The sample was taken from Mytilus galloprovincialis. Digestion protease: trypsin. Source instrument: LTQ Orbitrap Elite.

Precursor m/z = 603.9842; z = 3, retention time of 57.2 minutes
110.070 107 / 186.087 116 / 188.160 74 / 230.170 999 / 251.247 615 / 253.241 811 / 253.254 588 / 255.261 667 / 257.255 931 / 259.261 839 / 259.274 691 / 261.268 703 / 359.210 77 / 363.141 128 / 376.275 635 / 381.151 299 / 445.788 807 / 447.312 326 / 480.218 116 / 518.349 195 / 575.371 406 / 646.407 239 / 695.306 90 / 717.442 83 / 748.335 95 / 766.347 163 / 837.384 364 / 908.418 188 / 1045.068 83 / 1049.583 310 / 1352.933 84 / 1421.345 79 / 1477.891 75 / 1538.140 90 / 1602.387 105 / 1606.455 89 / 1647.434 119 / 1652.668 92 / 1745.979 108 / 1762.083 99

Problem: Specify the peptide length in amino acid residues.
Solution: It has 17 residues.

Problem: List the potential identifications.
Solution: NEHVQSAAANAAAGAAK(tmt)
Match confidence: near certain

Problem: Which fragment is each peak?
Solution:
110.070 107 Imm-H / 186.087 116 unknown / 188.160 74 unknown / 230.170 999 whole tag / 251.247 615 unknown / 253.241 811 unknown / 253.254 588 unknown / 255.261 667 unknown / 257.255 931 unknown / 259.261 839 unknown / 259.274 691 unknown / 261.268 703 unknown / 359.210 77 unknown / 363.141 128 b3-H2O / 376.275 635 y1 / 381.151 299 b3 / 445.788 807 unknown / 447.312 326 y2 / 480.218 116 b4 / 518.349 195 y3 / 575.371 406 y4 / 646.407 239 y5 / 695.306 90 b6 / 717.442 83 y6 / 748.335 95 b7-H2O / 766.347 163 b7 / 837.384 364 b8 / 908.418 188 b9 / 1045.068 83 unknown / 1049.583 310 unknown / 1352.933 84 unknown / 1421.345 79 unknown / 1477.891 75 unknown / 1538.140 90 unknown / 1602.387 105 unknown / 1606.455 89 unknown / 1647.434 119 unknown / 1652.668 92 unknown / 1745.979 108 unknown / 1762.083 99 unknown

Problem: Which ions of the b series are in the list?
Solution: b3, b4, b6, b7, b8 and b9.

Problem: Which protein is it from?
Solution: Secretory carrier-associated membrane protein (MGAL_10B060579, A0A8B6C9U9), residues 328 to 344.